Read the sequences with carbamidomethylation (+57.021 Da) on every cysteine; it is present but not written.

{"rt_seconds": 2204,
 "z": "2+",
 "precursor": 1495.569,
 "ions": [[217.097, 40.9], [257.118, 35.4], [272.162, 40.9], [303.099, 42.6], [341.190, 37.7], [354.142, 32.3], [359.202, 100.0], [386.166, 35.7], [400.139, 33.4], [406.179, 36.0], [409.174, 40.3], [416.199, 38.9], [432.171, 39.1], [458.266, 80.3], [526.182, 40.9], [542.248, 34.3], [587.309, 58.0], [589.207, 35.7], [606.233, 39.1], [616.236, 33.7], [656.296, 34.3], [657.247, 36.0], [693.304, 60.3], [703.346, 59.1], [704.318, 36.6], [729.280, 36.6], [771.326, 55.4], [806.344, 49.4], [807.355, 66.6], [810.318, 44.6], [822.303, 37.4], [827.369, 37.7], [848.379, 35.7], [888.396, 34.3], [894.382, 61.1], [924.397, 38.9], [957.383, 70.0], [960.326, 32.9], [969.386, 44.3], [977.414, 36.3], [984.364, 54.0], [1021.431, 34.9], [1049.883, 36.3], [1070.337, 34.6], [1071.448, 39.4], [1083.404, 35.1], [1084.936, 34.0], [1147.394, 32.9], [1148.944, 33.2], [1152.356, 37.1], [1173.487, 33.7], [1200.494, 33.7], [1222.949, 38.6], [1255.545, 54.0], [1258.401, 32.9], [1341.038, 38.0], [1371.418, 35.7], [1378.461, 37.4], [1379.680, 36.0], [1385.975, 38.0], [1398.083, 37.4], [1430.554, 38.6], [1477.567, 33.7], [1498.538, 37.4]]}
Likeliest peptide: SISQSSTDSYSSAASYTDS[Phospho]S[Phospho]DDEVSPR as its M+1 isotope, 5% or SISQSSTDSYSSAAS[Phospho]YTDSS[Phospho]DDEVSPR as its M+1 isotope, 5% or SISQSSTDSYSSAAS[Phospho]YTDS[Phospho]SDDEVSPR as its M+1 isotope, 5% or SISQSSTDSYSSAASYT[Phospho]DSS[Phospho]DDEVSPR as its M+1 isotope, 5%
Peak labels, assuming the first:
y3-H2O	341.190
y3	359.202
y4	458.266
y5	587.309
b8	806.344
y8	984.364
y25-H2O^2	1385.975

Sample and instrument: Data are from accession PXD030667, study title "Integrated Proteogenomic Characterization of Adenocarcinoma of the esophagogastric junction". Sample species: Homo sapiens. The peptides result from digestion with trypsin. MS/MS acquired on autoflex.